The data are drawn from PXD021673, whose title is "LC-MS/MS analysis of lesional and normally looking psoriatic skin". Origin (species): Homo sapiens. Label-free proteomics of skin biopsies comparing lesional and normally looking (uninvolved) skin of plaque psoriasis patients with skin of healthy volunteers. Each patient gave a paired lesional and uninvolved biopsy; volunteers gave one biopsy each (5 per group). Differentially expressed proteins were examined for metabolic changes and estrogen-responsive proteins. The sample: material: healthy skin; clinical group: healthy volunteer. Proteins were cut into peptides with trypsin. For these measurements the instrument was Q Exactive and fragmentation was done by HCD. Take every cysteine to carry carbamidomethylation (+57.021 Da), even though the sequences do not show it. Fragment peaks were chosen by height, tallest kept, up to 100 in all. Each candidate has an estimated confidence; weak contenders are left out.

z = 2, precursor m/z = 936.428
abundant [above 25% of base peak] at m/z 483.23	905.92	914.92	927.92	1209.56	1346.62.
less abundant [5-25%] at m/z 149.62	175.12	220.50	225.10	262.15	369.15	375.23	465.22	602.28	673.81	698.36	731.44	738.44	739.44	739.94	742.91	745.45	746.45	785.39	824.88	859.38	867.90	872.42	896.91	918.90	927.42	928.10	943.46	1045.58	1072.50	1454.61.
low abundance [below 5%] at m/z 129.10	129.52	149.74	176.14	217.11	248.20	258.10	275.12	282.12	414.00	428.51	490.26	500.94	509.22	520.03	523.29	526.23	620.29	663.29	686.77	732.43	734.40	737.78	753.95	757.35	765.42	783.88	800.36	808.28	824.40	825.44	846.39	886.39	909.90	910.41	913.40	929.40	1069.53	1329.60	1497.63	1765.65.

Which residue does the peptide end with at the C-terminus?
R, that is, arginine.

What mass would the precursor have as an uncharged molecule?
Neutral mass: 1870.841 Da; formula: (m/z − 1.00728) × 2.

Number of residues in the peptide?
Length: 17 residues.

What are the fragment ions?
175.12 is y1; 262.15 is y2; 375.23 is y3; 490.26 is y4; 698.36 is y6; 785.39 is y7; 872.42 is y8; 943.46 is y9; 1072.50 is y10; 1209.56 is y11; 1346.62 is y12; 673.81 is y12²⁺; 867.90 is y16²⁺; 225.10 is b2; 282.12 is b3; 369.15 is b4; 526.23 is b5; 663.29 is b6; 800.36 is b7; 929.40 is b8; 1497.63 is b14; 1329.60 is y12-NH3; 859.38 is y16-NH3²⁺; 509.22 is b5-NH3; 927.42 is prec-H2O²⁺; 927.92 is prec-NH3²⁺; 275.12 is int HH

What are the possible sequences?
HSGSR[+0.9840]HHEASSHADISR
Probability: 0.90

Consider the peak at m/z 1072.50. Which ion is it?
The ion y10 gives the peak at m/z 1072.50; it corresponds to the last 10 residues (EASSHADISR), charge 1+.